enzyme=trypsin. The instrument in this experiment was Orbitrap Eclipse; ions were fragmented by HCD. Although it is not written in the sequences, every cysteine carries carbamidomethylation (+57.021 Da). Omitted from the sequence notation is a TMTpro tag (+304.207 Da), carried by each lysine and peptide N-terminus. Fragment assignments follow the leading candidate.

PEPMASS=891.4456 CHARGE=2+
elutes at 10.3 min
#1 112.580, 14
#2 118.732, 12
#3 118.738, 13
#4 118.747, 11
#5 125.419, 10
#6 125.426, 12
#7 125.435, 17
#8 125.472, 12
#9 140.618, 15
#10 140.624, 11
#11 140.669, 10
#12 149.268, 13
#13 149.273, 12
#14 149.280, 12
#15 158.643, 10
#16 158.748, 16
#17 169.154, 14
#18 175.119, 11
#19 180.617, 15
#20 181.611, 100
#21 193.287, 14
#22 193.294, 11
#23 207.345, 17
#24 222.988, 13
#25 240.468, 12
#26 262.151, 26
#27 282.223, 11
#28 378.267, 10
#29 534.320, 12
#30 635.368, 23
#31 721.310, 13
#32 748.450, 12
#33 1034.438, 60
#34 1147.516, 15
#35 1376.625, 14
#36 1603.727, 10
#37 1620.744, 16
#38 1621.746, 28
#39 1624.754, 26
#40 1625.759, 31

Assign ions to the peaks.
175.119 → y1 +R
262.151 → y2 +S
721.310 → y6
1034.438 → y9 +PSE
1147.516 → y10 +L
1376.625 → y12 +QT
534.320 → b2 +TQ
635.368 → b3 +T
748.450 → b4 +L
378.267 → a1

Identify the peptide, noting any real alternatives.
- TQTLPSENSEESR - almost certain, 99%